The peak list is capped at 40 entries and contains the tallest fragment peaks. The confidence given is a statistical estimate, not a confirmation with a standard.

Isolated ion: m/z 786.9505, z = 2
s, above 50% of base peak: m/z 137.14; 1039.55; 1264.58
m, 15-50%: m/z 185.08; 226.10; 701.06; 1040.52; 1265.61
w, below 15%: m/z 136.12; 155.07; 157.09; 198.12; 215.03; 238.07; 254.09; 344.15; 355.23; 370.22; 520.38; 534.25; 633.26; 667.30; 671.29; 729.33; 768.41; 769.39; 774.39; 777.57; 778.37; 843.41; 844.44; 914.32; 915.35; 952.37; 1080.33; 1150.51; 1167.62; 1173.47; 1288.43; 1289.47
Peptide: ATK[+8.0142]PQPVNTSSVTVK[+8.0142] (99%)
Modifications: a heavy SILAC label on K3 and a heavy SILAC label on K15
Calculated mass: 1571.8854 Da
Mass error: +0.7 ppm
Share of listed intensity explained: 69%
Bonds covered: 8 of 14
Protein match: Cytoskeleton-associated protein 2 (CKAP2, Q8WWK9)
Residues: 215-229
Species: Homo sapiens
Stretches of unproven order: A1-T2, P6-V7, T9-V12, V14-K15
Peak assignments: {"y1-H2O": 137.14, "y1 or b2-H2O": 155.07, "y2": 254.09, "y3": 355.23, "y10++": 520.38, "b5": 534.25, "y12++": 633.26, "y13++": 701.06, "y7": 729.33, "precursor-H2O++": 777.57, "y8": 843.41, "b8": 844.44, "y10": 1039.55, "y10 iso1": 1040.52, "y11-NH3": 1150.51, "y11": 1167.62, "y12": 1264.58, "y12 iso1": 1265.61}

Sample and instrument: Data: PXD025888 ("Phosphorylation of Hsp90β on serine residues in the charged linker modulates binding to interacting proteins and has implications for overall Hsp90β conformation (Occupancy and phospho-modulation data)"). The sample was prepared from Homo sapiens. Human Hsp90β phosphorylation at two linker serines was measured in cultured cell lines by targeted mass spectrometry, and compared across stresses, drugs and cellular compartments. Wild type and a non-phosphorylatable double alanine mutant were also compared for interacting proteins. MS/MS acquired on Orbitrap Fusion. Fragments were measured at unit resolution, so match them within 0.5 m/z.